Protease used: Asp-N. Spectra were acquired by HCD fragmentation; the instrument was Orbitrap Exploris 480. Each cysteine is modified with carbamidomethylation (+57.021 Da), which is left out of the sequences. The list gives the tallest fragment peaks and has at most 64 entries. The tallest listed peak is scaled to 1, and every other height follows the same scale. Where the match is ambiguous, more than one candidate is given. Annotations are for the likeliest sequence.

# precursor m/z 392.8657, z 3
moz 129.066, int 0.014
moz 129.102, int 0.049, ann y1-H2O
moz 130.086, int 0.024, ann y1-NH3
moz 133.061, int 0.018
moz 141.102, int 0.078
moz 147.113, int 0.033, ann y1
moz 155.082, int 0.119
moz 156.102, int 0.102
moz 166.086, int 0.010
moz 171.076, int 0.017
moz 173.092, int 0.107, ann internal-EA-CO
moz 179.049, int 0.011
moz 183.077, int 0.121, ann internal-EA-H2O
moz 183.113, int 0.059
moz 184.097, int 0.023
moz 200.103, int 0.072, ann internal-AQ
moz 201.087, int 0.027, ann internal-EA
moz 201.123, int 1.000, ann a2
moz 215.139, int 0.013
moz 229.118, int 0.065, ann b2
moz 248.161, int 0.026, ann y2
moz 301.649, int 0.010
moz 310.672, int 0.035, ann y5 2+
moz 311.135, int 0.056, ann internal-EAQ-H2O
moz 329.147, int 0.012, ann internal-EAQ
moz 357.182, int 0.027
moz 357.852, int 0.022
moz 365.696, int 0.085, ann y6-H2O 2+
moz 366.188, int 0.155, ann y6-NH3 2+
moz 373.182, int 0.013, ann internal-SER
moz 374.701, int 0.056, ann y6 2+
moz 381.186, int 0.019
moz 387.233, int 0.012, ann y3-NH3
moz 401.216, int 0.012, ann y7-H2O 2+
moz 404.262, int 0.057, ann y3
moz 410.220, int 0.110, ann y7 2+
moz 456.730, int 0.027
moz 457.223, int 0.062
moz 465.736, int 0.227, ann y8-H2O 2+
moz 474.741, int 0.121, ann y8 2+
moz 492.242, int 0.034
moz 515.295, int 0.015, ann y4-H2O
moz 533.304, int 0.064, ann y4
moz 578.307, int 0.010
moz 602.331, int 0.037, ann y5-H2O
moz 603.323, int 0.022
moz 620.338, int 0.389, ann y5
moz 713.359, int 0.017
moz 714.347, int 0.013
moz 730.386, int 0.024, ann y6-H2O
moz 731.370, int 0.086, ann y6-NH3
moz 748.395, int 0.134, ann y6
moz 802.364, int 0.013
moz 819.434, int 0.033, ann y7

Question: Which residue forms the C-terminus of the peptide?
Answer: K, lysine.

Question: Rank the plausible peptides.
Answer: DIEAQSERTK [almost certain]